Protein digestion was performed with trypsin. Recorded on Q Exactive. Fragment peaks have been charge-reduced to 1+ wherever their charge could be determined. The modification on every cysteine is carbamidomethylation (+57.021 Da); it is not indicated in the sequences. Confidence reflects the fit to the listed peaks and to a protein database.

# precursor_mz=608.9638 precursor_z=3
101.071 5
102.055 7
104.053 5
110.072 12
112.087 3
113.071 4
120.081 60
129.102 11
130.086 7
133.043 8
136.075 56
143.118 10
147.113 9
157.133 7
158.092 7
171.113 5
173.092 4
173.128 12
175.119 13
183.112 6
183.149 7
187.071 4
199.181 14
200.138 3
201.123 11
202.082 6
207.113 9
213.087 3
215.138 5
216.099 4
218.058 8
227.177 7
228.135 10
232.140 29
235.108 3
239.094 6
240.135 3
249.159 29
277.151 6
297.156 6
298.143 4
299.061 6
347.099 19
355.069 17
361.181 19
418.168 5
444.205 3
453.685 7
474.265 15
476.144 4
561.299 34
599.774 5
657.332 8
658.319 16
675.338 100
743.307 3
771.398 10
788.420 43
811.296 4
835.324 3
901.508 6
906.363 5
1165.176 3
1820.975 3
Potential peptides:
- YICGEETALINSLEGR (very strong, 99%)
Modifications: only the fixed ones
Monoisotopic mass: 1823.8724 Da
Matched intensity: 66%
Observed mass: 1823.870 Da
Residues whose order the peaks leave open: Y1-I2, C3-A8
Assignments: 102.06 [immonium E] | 112.09 [immonium R-NH3] | 133.04 [immonium C(cam)] | 136.08 [immonium Y] | 158.09 [y1-NH3] | 173.09 [internal-TA] | 173.13 [internal-SL-CO] | 175.12 [y1] | 183.11 [internal-SL-H2O] | 187.07 [internal-GE] | 200.14 [internal-IN-CO] | 201.12 [internal-SL] | 202.08 [internal-NS] | 218.06 [internal-CG] | 228.14 [internal-IN] | 232.14 [y2] | 249.16 [a2] | 277.15 [b2] | 347.10 [internal-CGE] | 361.18 [y3] | 444.21 [internal-NSLE] | 474.27 [y4] | 476.14 [internal-CGEE] | 561.30 [y5] | 657.33 [y6-H2O] | 658.32 [y6-NH3] | 675.34 [y6] | 771.40 [y7-NH3] | 788.42 [y7] | 835.32 [b7-H2O] | 901.51 [y8] | 906.36 [b8-H2O]